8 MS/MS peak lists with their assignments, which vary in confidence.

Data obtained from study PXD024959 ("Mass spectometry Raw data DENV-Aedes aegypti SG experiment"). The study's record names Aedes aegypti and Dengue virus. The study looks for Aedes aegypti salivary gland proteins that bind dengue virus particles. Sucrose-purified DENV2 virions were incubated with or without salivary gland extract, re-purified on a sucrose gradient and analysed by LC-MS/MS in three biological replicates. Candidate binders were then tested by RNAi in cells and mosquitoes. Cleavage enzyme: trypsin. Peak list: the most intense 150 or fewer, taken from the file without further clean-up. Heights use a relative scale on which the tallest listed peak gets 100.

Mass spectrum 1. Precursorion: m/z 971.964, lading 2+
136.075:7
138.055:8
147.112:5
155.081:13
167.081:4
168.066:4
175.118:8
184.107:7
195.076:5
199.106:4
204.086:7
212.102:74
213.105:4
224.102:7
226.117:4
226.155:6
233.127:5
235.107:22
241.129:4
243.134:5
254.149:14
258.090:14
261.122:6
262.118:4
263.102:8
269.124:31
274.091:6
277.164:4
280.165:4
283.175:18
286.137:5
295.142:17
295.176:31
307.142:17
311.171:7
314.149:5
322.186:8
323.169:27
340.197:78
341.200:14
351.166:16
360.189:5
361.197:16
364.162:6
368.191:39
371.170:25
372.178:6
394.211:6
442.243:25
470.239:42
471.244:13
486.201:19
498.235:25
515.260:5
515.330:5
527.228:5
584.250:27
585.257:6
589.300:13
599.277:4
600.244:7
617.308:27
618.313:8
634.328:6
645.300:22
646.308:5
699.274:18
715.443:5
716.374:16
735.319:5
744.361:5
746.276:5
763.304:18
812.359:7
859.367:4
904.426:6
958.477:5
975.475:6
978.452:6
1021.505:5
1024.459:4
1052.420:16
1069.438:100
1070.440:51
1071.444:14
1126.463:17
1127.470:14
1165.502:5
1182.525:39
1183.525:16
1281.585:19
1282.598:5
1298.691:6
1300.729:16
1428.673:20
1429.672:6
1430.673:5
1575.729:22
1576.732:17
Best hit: [+57.0215]-GPGVFFVLPC[+57.0215]IDNYC[+57.0215]K
Reliability: doubtful, 25%
Fragment annotation: 136.075: imm(Y), 147.112: y1, 184.107: a2, 212.102: b2, 213.105: b2 13C, 241.129: a3, 254.149: int PGV, 269.124: b3, 307.142: y2, 340.197: a4, 341.200: a4 13C, 368.191: b4, 394.211: int VFF, 470.239: int VLPC[+57.0215], 471.244: int VLPC[+57.0215] 13C, 486.201: int PC[+57.0215]ID, 515.260: b5, 584.250: y4, 585.257: y4 13C, 600.244: int PC[+57.0215]IDN, 699.274: y5, 763.304: int PC[+57.0215]IDNY, 812.359: y6, 1052.420: y8-NH3, 1069.438: y8, 1070.440: y8 13C, 1071.444: y8 13C2, 1165.502: y9-NH3, 1182.525: y9, 1183.525: y9 13C, 1281.585: y10, 1282.598: y10 13C, 1428.673: y11, 1429.672: y11 13C, 1430.673: y11 13C2, 1575.729: y12, 1576.732: y12 13C

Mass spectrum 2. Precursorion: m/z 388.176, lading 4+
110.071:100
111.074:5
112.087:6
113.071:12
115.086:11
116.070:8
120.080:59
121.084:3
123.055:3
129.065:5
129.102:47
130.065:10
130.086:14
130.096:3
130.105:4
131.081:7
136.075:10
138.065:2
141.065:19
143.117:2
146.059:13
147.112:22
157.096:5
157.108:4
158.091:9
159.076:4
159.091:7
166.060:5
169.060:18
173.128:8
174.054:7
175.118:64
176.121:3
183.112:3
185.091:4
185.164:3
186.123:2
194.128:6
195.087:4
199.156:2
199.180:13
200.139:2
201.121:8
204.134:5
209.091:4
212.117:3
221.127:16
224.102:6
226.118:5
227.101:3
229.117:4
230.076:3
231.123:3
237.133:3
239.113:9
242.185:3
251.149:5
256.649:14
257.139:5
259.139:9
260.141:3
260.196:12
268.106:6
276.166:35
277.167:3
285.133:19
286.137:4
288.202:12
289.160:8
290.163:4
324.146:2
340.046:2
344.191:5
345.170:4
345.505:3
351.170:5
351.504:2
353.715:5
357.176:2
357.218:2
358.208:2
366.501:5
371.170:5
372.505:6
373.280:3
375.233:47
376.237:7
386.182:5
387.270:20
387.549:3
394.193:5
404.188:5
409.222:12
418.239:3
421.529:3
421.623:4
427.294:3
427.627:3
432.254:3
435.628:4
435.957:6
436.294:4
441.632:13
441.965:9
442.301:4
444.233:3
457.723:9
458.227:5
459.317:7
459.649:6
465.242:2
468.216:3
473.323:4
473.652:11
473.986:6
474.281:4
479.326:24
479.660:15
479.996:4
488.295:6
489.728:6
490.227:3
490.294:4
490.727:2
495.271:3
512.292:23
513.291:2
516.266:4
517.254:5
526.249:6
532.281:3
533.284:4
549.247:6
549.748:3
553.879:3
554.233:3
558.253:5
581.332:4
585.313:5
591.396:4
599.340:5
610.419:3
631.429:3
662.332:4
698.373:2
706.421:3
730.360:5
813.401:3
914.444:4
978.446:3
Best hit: EGTFHTM[+15.9949]W[+31.9898]HVTR
Reliability: fairly confident, 90%
Monoisotopic mass: 1548.6780 Da; Order taken from the database: E1-T3, T6-M7
Fragment annotation: 110.071: imm(H), 111.074: imm(H) 13C, 112.087: imm(R-NH3), 120.080: imm(F), 121.084: imm(F) 13C, 157.108: y1-H2O, 158.091: y1-NH3, 159.076: a2, 159.091: imm(W), 169.060: b2-H2O, 173.128: int VT-CO, 175.118: y1, 176.121: y1 13C, 183.112: int VT-H2O, 201.121: int VT, 237.133: int HV, 239.113: int HT, 256.649: y4++, 257.139: int FH-CO, 259.139: y2-NH3, 260.141: y2-NH3 13C, 276.166: y2, 277.167: y2 13C, 285.133: int FH, 286.137: int FH 13C, 358.208: y3-NH3, 372.505: y8+++, 375.233: y3, 376.237: y3 13C, 386.182: int TFH, 421.529: y9+++, 457.723: y7-CH4SO++, 458.227: y7-CH4SO++ 13C, 489.728: y7++, 490.227: y7++ 13C, 490.727: y7++ 13C2, 512.292: y4, 513.291: y4 13C, 549.247: y8-H2O++, 549.748: y8-H2O++ 13C, 554.233: b5-H2O, 558.253: y8++, 730.360: y5, 813.401: y6-CH4SO, 914.444: y7-CH4SO, 978.446: y7

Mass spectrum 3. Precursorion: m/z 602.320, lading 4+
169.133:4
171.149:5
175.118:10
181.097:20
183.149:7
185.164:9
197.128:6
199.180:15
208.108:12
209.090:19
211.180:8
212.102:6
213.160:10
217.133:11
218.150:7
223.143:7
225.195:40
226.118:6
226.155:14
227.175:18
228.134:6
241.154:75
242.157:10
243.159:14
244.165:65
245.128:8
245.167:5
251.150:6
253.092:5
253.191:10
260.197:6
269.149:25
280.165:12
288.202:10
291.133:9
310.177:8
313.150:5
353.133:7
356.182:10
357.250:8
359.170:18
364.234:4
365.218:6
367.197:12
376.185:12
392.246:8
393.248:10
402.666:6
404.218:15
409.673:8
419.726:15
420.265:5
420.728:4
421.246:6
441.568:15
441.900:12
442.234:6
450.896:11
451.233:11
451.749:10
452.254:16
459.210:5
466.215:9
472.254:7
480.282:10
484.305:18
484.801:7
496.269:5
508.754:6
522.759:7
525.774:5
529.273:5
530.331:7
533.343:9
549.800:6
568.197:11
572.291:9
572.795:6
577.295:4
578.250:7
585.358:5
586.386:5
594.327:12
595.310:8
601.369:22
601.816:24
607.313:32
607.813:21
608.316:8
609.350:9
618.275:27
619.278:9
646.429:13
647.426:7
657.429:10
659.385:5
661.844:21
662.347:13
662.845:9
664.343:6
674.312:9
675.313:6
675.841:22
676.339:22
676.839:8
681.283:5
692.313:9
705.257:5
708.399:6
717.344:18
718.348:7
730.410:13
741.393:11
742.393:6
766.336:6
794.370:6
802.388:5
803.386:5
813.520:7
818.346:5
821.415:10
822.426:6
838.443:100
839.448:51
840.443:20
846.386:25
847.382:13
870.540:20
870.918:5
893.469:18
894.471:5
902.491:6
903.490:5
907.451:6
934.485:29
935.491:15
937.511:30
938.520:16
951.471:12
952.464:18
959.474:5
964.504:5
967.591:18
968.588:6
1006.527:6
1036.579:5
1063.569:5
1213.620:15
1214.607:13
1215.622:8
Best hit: QPVLILHAEDDHVVPFNLGYK selected as M+2
Reliability: fairly confident, 90%
Monoisotopic mass: 2403.2587 Da; Order taken from the database: Q1-P2, V3-L6, A8-H12, Y20-K21
Fragment annotation: 208.108: b2-H2O, 209.090: b2-NH3, 226.118: b2, 310.177: y2, 359.170: int PFN, 364.234: int ILH, 367.197: y3, 392.246: b7-H2O++, 419.726: y7++, 420.265: b4-H2O, 421.246: b4-NH3, 451.233: int LHAE, 472.254: int PFNL, 480.282: y4, 529.273: int PFNLG, 533.343: b5-H2O, 549.800: b10-H2O++, 577.295: y5-NH3, 594.327: y5, 607.313: b11-H2O++, 607.813: b11-H2O++ 13C, 608.316: b11-H2O++ 13C2, 646.429: b6-H2O, 647.426: b6-H2O 13C, 675.841: b12-H2O++, 676.339: b12-H2O++ 13C, 676.839: b12-H2O++ 13C2, 741.393: y6, 742.393: y6 13C, 802.388: y14++, 821.415: y7-NH3, 822.426: y7-NH3 13C, 838.443: y7, 839.448: y7 13C, 870.918: y15++, 937.511: y8, 938.520: y8 13C, 1036.579: y9, 1213.620: b11-H2O, 1214.607: b11-NH3

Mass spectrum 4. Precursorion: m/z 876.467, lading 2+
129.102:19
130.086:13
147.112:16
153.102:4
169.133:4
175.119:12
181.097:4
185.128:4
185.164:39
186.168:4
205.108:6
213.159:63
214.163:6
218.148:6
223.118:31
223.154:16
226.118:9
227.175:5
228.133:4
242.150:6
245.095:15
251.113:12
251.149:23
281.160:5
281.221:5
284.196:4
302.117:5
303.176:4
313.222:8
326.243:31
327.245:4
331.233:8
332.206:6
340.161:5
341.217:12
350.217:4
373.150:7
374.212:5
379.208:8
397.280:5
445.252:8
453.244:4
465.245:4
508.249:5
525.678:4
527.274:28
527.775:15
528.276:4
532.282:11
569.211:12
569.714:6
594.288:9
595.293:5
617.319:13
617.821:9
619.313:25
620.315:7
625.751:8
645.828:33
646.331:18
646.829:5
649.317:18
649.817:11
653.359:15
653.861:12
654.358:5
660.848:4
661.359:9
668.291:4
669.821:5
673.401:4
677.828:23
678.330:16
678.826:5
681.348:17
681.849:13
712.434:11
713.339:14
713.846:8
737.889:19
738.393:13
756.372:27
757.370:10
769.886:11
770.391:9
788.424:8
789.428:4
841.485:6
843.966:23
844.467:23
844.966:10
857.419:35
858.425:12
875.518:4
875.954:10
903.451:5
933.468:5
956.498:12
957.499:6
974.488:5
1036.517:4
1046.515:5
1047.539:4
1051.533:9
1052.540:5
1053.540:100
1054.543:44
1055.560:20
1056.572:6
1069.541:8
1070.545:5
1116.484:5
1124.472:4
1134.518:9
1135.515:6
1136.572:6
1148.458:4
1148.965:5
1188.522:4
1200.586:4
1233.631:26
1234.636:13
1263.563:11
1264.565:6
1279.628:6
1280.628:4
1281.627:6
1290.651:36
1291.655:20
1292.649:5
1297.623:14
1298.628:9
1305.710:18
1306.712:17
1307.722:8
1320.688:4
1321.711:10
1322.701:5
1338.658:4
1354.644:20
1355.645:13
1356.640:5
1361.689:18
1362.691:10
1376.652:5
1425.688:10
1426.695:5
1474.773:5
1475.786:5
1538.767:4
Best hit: VILAGPM[+15.9949]PVTHSSAAQR selected as M+1
Reliability: fairly confident, 90%
Could also be: VILAGP[+15.9949]MPVTHSSAAQR selected as M+1 - doubtful, 5%
Localization is not certain.
Monoisotopic mass: 1749.9196 Da; Order taken from the database: V1-I2, P8-V9
Fragment annotation (top candidate): 175.119: y1, 185.128: int LA, 185.164: a2, 186.168: a2 13C, 213.159: b2, 214.163: b2 13C, 226.118: int AGP, 227.175: int IL, 242.150: int LAG, 245.095: int PM[+15.9949], 302.117: int GPM[+15.9949], 303.176: y2, 326.243: b3, 327.245: b3 13C, 373.150: int AGPM[+15.9949], 374.212: y3, 397.280: b4, 445.252: y4, 527.274: y10++, 527.775: y10++ 13C, 528.276: y10++ 13C2, 532.282: y5, 617.319: y12-CH4SO++, 617.821: y12-CH4SO++ 13C, 619.313: y6, 620.315: y6 13C, 645.828: y13-CH4SO++, 646.331: y13-CH4SO++ 13C, 646.829: y13-CH4SO++ 13C2, 649.317: y12++, 649.817: y12++ 13C, 677.828: y13++, 678.330: y13++ 13C, 678.826: y13++ 13C2, 681.348: y14-CH4SO++, 681.849: y14-CH4SO++ 13C, 713.339: y14++, 713.846: y14++ 13C, 737.889: y15-CH4SO++, 738.393: y15-CH4SO++ 13C, 756.372: y7, 757.370: y7 13C, 769.886: y15++, 770.391: y15++ 13C, 843.966: prec-CH4SO++, 844.467: prec-CH4SO++ 13C, 844.966: prec-CH4SO++ 13C2, 857.419: y8, 858.425: y8 13C, 1036.517: y10-NH3, 1053.540: y10, 1054.543: y10 13C, 1136.572: y11-CH4SO, 1200.586: y11, 1233.631: y12-CH4SO, 1234.636: y12-CH4SO 13C, 1279.628: y12-H2O, 1280.628: y12-H2O 13C, 1281.627: y12-H2O 13C2, 1290.651: y13-CH4SO, 1291.655: y13-CH4SO 13C, 1292.649: y13-CH4SO 13C2, 1297.623: y12, 1298.628: y12 13C, 1354.644: y13, 1355.645: y13 13C, 1356.640: y13 13C2, 1361.689: y14-CH4SO, 1362.691: y14-CH4SO 13C, 1425.688: y14, 1426.695: y14 13C, 1474.773: y15-CH4SO, 1475.786: y15-CH4SO 13C, 1538.767: y15

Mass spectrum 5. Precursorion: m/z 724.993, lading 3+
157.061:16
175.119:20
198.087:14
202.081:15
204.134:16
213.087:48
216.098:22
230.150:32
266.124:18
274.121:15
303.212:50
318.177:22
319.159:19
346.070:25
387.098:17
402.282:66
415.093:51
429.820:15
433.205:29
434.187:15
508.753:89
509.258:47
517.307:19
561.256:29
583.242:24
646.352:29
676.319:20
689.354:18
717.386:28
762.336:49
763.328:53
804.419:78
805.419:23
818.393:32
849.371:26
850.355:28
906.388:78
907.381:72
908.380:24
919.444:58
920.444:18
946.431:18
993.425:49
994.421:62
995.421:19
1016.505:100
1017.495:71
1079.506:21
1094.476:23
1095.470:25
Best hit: TKTN[+0.9840]SGVEFNTSGSSNQDNGK
Reliability: fairly confident, 90%
Monoisotopic mass: 2171.9567 Da; Species: Aedes aegypti; Order taken from the database: T1-K2, T3-V7, F9-N10, S15-N16, G20-K21
Fragment annotation: 204.134: y2, 230.150: b2, 318.177: y3, 433.205: y4, 561.256: y5, 689.354: b7, 762.336: y7, 818.393: b8, 849.371: y8, 906.388: y9, 993.425: y10, 1079.506: b10, 1094.476: y11, 1095.470: y11 13C

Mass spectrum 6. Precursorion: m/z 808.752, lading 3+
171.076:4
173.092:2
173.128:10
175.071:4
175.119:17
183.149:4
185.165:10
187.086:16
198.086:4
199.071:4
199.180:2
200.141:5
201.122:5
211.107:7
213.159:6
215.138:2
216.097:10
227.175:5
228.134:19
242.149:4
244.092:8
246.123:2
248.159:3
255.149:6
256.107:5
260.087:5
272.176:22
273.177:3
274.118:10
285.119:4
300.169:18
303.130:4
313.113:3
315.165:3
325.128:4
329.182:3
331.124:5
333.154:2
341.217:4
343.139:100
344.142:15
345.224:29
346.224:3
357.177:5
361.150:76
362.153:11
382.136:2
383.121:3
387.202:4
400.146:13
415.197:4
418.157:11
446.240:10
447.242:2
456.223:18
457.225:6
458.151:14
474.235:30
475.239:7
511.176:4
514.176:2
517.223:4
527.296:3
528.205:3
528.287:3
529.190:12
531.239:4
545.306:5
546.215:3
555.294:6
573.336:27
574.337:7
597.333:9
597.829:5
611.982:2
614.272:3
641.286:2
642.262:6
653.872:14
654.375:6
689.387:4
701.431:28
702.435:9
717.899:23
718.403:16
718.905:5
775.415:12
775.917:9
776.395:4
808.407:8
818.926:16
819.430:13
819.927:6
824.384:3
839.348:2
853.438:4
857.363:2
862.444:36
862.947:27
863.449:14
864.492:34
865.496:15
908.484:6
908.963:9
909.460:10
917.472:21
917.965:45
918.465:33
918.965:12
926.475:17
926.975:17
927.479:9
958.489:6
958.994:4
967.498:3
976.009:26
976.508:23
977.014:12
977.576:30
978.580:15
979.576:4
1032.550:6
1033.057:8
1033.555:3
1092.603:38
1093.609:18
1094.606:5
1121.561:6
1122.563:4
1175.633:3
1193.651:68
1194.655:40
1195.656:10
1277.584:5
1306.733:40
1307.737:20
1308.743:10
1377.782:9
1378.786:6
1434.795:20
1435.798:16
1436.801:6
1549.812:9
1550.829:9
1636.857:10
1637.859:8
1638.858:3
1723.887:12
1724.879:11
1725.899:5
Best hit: SSWLVQSSDGALTDLYKVEGLR
Reliability: leaning, 75%
Fragment annotation: 175.071: b2, 175.119: y1, 185.165: int LV-CO, 198.086: int QS-H2O, 200.141: int VQ-CO, 213.159: int LV, 215.138: int LT, 216.097: int QS, 228.134: int VQ, 242.149: int GAL, 244.092: int DGA, 246.123: int SW-CO, 256.107: int SW-H2O, 260.087: int SDG, 272.176: int WL-CO, 273.177: int WL-CO 13C, 274.118: int SW, 285.119: int QSS-H2O, 300.169: int WL, 303.130: int QSS, 315.165: int VQS, 331.124: int SDGA, 333.154: a3, 341.217: int LVQ, 343.139: b3-H2O, 344.142: b3-H2O 13C, 345.224: y3, 346.224: y3 13C, 357.177: int DGAL, 361.150: b3, 362.153: b3 13C, 387.202: int SWL, 418.157: int QSSD, 446.240: a4, 447.242: a4 13C, 456.223: b4-H2O, 457.225: b4-H2O 13C, 474.235: b4, 475.239: b4 13C, 527.296: int WLVQ, 555.294: b5-H2O, 573.336: y5, 574.337: y5 13C, 597.333: y10++, 597.829: y10++ 13C, 653.872: y11++, 654.375: y11++ 13C, 689.387: y12++, 701.431: y6, 702.435: y6 13C, 717.899: y13++, 718.403: y13++ 13C, 718.905: y13++ 13C2, 775.415: y14++, 775.917: y14++ 13C, 818.926: y15++, 819.430: y15++ 13C, 819.927: y15++ 13C2, 853.438: y16-H2O++, 862.444: y16++, 862.947: y16++ 13C, 863.449: y16++ 13C2, 864.492: y7, 865.496: y7 13C, 917.472: y17-H2O++, 917.965: y17-NH3++, 918.465: y17-NH3++ 13C, 918.965: y17-NH3++ 13C2, 977.576: y8, 978.580: y8 13C, 979.576: y8 13C2, 1032.550: y19++, 1033.057: y19++ 13C, 1033.555: y19++ 13C2, 1092.603: y9, 1093.609: y9 13C, 1094.606: y9 13C2, 1175.633: y10-H2O, 1193.651: y10, 1194.655: y10 13C, 1195.656: y10 13C2, 1306.733: y11, 1307.737: y11 13C, 1308.743: y11 13C2, 1377.782: y12, 1378.786: y12 13C, 1434.795: y13, 1435.798: y13 13C, 1436.801: y13 13C2, 1549.812: y14, 1636.857: y15, 1637.859: y15 13C, 1638.858: y15 13C2, 1723.887: y16, 1724.879: y16 13C

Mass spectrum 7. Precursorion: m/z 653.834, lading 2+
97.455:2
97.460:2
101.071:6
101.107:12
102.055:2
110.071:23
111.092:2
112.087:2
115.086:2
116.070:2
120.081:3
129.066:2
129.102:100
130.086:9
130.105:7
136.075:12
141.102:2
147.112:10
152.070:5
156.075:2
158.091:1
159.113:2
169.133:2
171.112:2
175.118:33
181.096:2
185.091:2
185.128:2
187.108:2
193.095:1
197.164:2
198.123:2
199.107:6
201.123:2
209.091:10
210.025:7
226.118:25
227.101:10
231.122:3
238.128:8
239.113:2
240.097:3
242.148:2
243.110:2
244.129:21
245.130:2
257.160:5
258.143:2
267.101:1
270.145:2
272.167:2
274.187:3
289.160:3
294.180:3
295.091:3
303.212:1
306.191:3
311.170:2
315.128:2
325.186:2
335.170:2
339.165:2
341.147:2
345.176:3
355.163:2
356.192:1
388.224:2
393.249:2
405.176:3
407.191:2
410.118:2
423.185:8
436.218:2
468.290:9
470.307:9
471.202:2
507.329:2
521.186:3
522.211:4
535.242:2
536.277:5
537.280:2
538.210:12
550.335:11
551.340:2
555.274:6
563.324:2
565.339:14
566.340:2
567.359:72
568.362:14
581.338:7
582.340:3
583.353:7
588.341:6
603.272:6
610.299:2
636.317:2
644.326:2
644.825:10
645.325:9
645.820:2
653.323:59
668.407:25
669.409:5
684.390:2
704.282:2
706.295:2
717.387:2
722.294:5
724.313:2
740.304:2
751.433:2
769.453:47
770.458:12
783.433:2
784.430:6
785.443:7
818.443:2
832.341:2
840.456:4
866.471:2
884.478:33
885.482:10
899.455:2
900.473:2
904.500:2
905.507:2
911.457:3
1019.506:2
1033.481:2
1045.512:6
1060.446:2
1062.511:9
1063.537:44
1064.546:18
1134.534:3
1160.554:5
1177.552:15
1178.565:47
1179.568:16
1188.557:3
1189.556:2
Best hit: no reliable match

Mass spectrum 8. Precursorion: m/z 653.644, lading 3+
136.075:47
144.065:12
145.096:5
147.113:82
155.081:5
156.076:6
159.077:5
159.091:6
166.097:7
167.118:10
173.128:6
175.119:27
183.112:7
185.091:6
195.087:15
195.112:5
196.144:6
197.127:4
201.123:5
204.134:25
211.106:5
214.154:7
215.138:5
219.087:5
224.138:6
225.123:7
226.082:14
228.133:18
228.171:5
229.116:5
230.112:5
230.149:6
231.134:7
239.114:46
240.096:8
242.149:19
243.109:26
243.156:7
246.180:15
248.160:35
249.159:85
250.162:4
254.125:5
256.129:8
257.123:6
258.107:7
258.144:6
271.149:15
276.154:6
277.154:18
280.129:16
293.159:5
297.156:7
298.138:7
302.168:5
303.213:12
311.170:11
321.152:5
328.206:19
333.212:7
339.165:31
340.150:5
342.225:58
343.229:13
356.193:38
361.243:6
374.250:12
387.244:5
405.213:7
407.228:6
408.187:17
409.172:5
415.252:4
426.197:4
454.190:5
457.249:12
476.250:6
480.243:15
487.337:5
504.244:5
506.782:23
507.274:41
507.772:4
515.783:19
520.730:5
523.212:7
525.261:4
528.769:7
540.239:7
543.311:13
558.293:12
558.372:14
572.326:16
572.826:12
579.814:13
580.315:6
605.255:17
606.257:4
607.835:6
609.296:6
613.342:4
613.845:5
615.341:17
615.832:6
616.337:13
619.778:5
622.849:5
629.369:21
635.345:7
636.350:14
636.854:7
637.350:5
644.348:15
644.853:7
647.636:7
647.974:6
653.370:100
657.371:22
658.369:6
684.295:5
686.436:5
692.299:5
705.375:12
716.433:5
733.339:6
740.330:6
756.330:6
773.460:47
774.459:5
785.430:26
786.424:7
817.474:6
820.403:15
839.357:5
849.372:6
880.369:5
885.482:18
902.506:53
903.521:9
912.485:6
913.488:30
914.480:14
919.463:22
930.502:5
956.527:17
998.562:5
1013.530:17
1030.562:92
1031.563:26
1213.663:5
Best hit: HTTERDFH[+15.9949]VDEQTTVK
Reliability: doubtful, 35%
Fragment annotation: 147.113: y1, 228.171: y2-H2O, 239.114: b2, 246.180: y2, 520.730: b8++, 647.636: prec-H2O+++, 647.974: prec-H2O+++ 13C, 692.299: b11++, 705.375: y6, 740.330: b6, 756.330: b12++, 820.403: y7, 919.463: y8